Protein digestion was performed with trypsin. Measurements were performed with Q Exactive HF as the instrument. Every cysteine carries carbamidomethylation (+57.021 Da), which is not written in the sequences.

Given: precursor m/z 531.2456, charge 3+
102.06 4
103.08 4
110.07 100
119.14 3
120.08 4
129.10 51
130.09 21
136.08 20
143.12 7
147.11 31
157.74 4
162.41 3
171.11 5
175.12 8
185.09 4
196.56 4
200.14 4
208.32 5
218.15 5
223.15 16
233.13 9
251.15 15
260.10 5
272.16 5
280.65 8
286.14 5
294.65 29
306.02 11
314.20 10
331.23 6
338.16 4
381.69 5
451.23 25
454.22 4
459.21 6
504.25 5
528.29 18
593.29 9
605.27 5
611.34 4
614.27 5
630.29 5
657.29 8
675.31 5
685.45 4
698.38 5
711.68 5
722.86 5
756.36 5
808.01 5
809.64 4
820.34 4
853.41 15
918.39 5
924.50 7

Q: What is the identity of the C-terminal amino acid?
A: It is lysine (K).

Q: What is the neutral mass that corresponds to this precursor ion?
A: 1590.715 Da, which is the difference m/z − 1.00728 multiplied by 3.

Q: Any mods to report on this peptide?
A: Yes. Modification list: oxidation on M12.

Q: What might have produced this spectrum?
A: HLAEHSPYYEAM[Oxidation]K
Probability: 98%

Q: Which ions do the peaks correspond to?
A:
102.06 → immonium E
110.07 → immonium H
129.10 → y1-H2O
130.09 → y1-NH3
136.08 → immonium Y
147.11 → y1
185.09 → internal-SP
223.15 → a2
251.15 → b2
294.65 → b5++
338.16 → b6++
451.23 → b4
459.21 → y7++
593.29 → y5-CH4SO
605.27 → b10-H2O++
614.27 → b10++
657.29 → y5
675.31 → b6
756.36 → y6-CH4SO
853.41 → y7-CH4SO

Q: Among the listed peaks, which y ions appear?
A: y1, y5 and y7.

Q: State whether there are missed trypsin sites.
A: None were missed.